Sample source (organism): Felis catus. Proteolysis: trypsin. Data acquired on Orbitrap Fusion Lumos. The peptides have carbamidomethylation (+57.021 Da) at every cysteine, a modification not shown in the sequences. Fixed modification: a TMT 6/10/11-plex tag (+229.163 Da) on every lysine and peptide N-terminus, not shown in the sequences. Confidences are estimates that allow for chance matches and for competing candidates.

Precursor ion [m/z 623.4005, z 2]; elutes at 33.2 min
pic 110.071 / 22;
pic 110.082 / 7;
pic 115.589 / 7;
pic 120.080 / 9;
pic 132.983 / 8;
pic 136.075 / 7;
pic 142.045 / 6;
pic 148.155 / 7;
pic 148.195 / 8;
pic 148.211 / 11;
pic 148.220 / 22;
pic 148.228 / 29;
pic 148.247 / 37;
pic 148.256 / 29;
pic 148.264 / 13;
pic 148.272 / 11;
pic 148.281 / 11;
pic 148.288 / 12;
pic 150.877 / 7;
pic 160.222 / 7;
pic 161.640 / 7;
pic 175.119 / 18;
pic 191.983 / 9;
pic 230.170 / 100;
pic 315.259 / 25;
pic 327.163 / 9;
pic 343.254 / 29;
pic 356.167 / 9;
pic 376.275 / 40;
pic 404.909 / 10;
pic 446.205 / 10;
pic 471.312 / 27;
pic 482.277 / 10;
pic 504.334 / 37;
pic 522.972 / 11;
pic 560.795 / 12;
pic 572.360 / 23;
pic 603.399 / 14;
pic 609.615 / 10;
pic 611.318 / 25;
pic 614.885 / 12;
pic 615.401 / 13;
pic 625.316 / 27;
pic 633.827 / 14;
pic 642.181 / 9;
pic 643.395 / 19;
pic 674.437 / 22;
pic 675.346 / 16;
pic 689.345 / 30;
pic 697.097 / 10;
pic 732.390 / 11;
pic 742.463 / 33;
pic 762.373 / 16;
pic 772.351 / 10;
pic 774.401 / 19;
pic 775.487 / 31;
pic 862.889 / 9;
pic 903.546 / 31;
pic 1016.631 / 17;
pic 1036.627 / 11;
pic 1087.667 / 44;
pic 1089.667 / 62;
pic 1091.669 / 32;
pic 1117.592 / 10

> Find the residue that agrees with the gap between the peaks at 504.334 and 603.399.
A residue mass of 99.068, that of valine (V), matches the observed gap of 99.065.

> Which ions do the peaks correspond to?
ion	m/z
intact tag	230.170
a1	315.259
b1	343.254
y1	376.275
b2	471.312
y2	504.334
b3	572.360
y3	603.399
prec-NH3++	614.885
a4	615.401
b4	643.395
y4	674.437
b5	742.463
y5	775.487
y6	903.546

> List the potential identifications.
LQTAVQK
Conf.: 0.99

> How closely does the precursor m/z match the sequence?
The computed m/z is 623.4002; the error is therefore +0.5 ppm.

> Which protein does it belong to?
Caldesmon 1 (CALD1, A0ABI7WYJ1), residues 451 to 457.

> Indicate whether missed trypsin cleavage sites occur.
No missed sites.

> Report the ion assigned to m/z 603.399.
The peak at m/z 603.399 is the ion y3, which here means the last 3 residues (VQK), charge 1+.